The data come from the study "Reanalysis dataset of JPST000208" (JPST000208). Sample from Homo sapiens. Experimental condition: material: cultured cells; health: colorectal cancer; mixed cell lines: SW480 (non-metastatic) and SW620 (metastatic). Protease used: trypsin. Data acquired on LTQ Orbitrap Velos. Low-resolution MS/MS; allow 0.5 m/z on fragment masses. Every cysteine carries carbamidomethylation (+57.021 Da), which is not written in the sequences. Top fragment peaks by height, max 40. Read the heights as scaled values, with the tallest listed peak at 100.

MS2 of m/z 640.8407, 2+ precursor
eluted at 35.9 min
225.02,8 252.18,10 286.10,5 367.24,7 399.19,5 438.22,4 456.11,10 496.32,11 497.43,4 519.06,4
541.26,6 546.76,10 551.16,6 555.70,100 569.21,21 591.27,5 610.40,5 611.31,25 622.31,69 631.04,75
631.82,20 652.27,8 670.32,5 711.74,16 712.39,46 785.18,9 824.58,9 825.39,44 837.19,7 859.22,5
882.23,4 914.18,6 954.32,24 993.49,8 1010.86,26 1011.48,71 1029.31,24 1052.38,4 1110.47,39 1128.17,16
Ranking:
1. VERAITEASPAH (0.90)
Modified residues: none | Mass error: +11.5 ppm | Intensity explained: 25% | Bond coverage: 5 of 11 | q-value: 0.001 | Protein: Prostaglandin E synthase 2 (PTGES2, Q9H7Z7) | Residues: 366-377 | Taxon: Homo sapiens | Order not shown by the fragments: R3-A4, E7-H12
What each peak is:
* 611.31 = y6
* 712.39 = y7
* 825.39 = y8
* 1052.38 = y10
* 591.27 = y11^2+
* 456.11 = b4
* 569.21 = b5
* 670.32 = b6
* 367.24 = b3-H2O
* 438.22 = b4-H2O
* 551.16 = b5-H2O
* 652.27 = b6-H2O
* 541.26 = a5